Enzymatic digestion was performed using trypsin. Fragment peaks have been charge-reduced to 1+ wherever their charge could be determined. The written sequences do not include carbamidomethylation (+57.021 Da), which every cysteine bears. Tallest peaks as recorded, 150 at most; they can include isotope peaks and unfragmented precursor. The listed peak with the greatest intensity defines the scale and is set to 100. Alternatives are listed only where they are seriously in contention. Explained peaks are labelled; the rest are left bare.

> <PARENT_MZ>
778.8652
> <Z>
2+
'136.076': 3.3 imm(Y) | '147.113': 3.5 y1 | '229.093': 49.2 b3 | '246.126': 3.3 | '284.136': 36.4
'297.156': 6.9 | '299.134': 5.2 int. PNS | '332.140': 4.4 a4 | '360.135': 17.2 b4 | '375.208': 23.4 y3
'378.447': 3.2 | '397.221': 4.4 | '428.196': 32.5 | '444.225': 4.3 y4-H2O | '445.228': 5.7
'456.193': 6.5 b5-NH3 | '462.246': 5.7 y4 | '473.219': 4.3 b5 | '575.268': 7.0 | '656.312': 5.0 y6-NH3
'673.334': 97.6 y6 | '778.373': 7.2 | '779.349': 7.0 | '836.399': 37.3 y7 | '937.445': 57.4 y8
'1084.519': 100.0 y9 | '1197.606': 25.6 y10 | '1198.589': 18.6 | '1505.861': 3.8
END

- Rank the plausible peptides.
  GGNMLFTYPNSPMK
Estimated confidence: very strong

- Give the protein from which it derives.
  Sulfide:quinone oxidoreductase, mitochondrial (LOC113494746, A0A7E5VLC4, Trichoplusia ni), residues 176 to 189.

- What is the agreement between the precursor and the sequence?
  From the calculated m/z, 778.8654, an error of -0.3 ppm follows.